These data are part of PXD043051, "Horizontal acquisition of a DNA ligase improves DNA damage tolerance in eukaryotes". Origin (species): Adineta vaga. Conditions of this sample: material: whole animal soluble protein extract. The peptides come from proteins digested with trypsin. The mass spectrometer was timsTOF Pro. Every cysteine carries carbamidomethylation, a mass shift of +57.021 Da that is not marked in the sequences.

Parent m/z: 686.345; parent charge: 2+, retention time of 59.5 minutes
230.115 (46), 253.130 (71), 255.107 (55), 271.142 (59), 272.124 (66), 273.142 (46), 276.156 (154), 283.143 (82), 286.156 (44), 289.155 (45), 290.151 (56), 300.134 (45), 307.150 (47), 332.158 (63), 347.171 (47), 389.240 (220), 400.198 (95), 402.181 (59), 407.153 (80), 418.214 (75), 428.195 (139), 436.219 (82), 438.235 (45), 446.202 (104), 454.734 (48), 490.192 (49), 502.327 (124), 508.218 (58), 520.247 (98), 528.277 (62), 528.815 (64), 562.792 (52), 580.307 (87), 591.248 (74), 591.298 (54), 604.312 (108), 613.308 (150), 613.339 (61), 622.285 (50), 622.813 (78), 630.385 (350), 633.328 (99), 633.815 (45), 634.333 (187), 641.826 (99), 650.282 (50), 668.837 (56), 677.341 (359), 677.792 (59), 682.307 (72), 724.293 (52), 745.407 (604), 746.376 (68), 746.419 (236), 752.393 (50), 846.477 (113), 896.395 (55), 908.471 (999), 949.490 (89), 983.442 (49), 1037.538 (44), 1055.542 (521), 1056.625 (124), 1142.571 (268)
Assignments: 276.156: y2 +EK, 389.240: y3 +L, 502.327: y4 +L, 630.385: y5 +Q, 745.407: y6 +D, 908.471: y7 +Y, 454.734: y7++, 1055.542: y8 +F, 528.277: y8++, 1142.571: y9 +S, 230.115: b3 +AGT, 983.442: b9, 1037.538: y8-H2O, 562.792: y9-H2O++, 613.308: y10-H2O++, 641.826: y11-H2O++, 446.202: b5-H2O, 724.293: b7-H2O, 677.341: parent-H2O++, 407.153: internal YDQ
Peptide call: AGTSFYDQLLEK
Probability correct: 99%
Elemental formula: C62H94N14O21
Intensity explained: 57%
Cleavages seen: 8 of 11
Neutral mass: 1370.675 Da
Residues whose order the peaks leave open: A1-T3, E11-K12